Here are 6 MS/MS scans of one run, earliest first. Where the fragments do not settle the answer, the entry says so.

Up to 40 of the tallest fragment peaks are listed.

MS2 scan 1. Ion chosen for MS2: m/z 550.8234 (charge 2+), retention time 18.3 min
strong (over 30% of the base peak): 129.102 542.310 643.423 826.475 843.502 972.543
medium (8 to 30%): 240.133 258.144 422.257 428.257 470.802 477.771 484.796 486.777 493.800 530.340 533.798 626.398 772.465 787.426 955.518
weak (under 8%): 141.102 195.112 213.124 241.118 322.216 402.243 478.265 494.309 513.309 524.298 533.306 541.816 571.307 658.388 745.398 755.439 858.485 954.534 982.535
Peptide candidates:
1. KEAEIKRIN, probability 99%
Chemical formula: C47H85N15O15
Monoisotopic mass: 1099.6350 Da
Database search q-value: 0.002
Observed mass: 1099.632 Da
Fragment assignments: 402.24 [y3], 530.34 [y4], 643.42 [y5], 322.22 [y5²⁺], 772.47 [y6], 843.50 [y7], 422.26 [y7²⁺], 972.54 [y8], 486.78 [y8²⁺], 258.14 [b2], 571.31 [b5], 428.26 [b7²⁺], 484.80 [b8²⁺], 513.31 [y4-NH3], 626.40 [y5-NH3], 755.44 [y6-NH3], 826.48 [y7-NH3], 954.53 [y8-H2O], 955.52 [y8-NH3], 477.77 [y8-H2O²⁺], 478.27 [y8-NH3²⁺], 240.13 [b2-H2O], 241.12 [b2-NH3], 541.82 [parent-H2O²⁺], 542.31 [parent-NH3²⁺]

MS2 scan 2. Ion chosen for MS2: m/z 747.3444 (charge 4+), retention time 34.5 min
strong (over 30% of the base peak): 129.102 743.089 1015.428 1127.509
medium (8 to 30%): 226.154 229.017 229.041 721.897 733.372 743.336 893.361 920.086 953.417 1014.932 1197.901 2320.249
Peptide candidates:
1. KTTDVSTPKPAVIHEC(+57.02)AEEDDSENGEK, probability 60%
Observed mass: 2985.348 Da
Fragment assignments: 893.36 [y8], 1014.93 [y18²⁺], 1127.51 [y20²⁺], 953.42 [y26³⁺], 733.37 [b7], 129.10 [y1-H2O], 743.09 [parent-NH3⁴⁺], 743.34 [parent-NH3⁴⁺ isotope], 1015.43 [y18²⁺ isotope]

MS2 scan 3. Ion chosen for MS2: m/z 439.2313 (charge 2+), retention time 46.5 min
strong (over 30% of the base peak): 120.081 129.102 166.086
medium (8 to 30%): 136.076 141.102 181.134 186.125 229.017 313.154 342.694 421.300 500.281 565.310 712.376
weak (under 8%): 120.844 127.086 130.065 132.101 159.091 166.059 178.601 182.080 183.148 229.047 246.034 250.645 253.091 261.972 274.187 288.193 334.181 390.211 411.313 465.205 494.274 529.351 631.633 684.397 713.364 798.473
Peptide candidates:
1. KLHDAFF, probability 45%
2. KGPPNAFF, probability 5%
Observed mass: 876.448 Da
Fragment assignments for the leading candidate: 166.09 [y1], 313.15 [y2], 494.27 [b4], 565.31 [b5], 712.38 [b6], 120.08 [imm(F)]

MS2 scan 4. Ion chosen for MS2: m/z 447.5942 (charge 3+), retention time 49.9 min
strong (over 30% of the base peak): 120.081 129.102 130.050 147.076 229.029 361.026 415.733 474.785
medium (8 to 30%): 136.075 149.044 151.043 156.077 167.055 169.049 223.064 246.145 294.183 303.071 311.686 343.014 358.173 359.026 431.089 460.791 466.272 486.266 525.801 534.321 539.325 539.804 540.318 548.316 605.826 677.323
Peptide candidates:
1. KGGDKVLLHFVQ, probability 90%
Chemical formula: C62H101N17O16
Monoisotopic mass: 1339.7612 Da
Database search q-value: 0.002
Protein: Prostamide/prostaglandin F synthase (PRXL2B, Q8TBF2)
Observed mass: 1339.761 Da
Fragment assignments: 147.08 [y1], 246.15 [y2], 358.17 [b4], 486.27 [b5], 474.79 [b9²⁺], 548.32 [b10²⁺], 130.05 [y1-NH3], 466.27 [b9-NH3²⁺], 539.80 [b10-NH3²⁺], 120.08 [imm(F)]

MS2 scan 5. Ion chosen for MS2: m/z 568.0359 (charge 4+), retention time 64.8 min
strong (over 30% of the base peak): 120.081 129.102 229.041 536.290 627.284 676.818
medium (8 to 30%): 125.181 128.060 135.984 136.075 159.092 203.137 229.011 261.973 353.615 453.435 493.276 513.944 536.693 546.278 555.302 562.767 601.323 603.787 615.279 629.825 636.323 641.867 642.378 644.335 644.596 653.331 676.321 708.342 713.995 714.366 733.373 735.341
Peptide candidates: unassigned
Observed mass: 2268.114 Da

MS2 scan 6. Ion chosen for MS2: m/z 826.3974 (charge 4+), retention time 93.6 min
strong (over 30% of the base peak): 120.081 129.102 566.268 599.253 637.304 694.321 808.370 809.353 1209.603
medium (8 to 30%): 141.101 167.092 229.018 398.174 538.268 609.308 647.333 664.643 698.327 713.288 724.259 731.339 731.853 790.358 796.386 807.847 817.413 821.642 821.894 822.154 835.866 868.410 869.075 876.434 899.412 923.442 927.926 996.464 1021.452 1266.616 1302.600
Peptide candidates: no confident match
Observed mass: 3301.560 Da

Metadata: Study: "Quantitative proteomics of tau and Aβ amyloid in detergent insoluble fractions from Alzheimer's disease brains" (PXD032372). Derived from Homo sapiens. Sarkosyl-insoluble pellets from frontal cortex of Alzheimer's disease brains were analysed by quantitative proteomics to measure amyloid-beta and tau peptides and their modifications. All runs are from AD brains; there is no control group. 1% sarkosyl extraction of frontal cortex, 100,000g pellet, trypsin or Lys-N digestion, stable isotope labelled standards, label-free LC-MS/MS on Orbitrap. The sample: material: frontal cortex; clinical group: Alzheimer's disease. Digestion of the proteins employed Lys-N. The fragmentation method was HCD, and the measurements were made on Orbitrap Eclipse.